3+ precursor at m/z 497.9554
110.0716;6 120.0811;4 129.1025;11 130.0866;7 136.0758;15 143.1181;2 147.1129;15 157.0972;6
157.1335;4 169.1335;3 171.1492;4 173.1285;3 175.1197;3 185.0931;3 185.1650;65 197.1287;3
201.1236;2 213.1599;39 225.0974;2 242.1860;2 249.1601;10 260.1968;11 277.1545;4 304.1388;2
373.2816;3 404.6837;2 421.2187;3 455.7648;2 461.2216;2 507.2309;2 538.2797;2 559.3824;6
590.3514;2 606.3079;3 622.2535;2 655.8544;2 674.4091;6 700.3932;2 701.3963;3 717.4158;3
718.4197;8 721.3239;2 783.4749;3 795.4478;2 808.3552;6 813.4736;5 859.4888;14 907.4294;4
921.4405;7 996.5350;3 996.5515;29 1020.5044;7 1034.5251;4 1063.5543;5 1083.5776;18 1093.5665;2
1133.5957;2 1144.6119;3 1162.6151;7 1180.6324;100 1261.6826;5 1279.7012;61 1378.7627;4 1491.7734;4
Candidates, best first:
1) LVVPSHGQN[+0.9840]SVLLK [firm]
Modifications: deamidation on N9
Monoisotopic mass: 1490.8457 Da
Intensity explained: 76%
Bond coverage: 12 of 13
Fragment assignments:
110.0716;6(immonium H) 120.0811;4(unassigned) 129.1025;11(y1-H2O) 130.0866;7(y1-NH3) 136.0758;15(unassigned) 143.1181;2(unassigned) 147.1129;15(y1) 157.0972;6(internal PS-CO)
157.1335;4(unassigned) 169.1335;3(internal VP-CO) 171.1492;4(unassigned) 173.1285;3(unassigned) 175.1197;3(unassigned) 185.0931;3(internal PS) 185.1650;65(a2) 197.1287;3(internal VP)
201.1236;2(unassigned) 213.1599;39(b2) 225.0974;2(internal SH) 242.1860;2(y2-H2O) 249.1601;10(unassigned) 260.1968;11(y2) 277.1545;4(unassigned) 304.1388;2(unassigned)
373.2816;3(y3) 404.6837;2(unassigned) 421.2187;3(internal VPSH) 455.7648;2(unassigned) 461.2216;2(unassigned) 507.2309;2(internal PSHGQ) 538.2797;2(unassigned) 559.3824;6(y5)
590.3514;2(unassigned) 606.3079;3(unassigned) 622.2535;2(unassigned) 655.8544;2(unassigned) 674.4091;6(y6) 700.3932;2(unassigned) 701.3963;3(unassigned) 717.4158;3(unassigned)
718.4197;8(unassigned) 721.3239;2(unassigned) 783.4749;3(unassigned) 795.4478;2(unassigned) 808.3552;6(unassigned) 813.4736;5(unassigned) 859.4888;14(y8) 907.4294;4(unassigned)
921.4405;7(unassigned) 996.5350;3(unassigned) 996.5515;29(y9) 1020.5044;7(b10) 1034.5251;4(unassigned) 1063.5543;5(unassigned) 1083.5776;18(y10) 1093.5665;2(unassigned)
1133.5957;2(unassigned) 1144.6119;3(unassigned) 1162.6151;7(y11-H2O) 1180.6324;100(y11) 1261.6826;5(y12-H2O) 1279.7012;61(y12) 1378.7627;4(y13) 1491.7734;4(unassigned)

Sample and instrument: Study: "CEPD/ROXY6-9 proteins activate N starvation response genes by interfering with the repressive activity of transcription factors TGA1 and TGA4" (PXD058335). Sample species: Arabidopsis thaliana. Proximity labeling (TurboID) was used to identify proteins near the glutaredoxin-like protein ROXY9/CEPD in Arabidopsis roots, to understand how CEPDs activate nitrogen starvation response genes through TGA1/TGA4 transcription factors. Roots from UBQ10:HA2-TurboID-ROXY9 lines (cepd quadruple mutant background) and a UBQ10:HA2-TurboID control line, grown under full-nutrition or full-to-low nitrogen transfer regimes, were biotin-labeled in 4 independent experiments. Sample conditions: strain: Col-0; material: root; treatment: biotin 150 µM, 1 h; extract: streptavidin pull-down of biotinylated proteins. For digestion, trypsin was used. MS used: Q Exactive HF. Processing: isotope clusters collapsed and converted to charge 1; other peaks left as measured.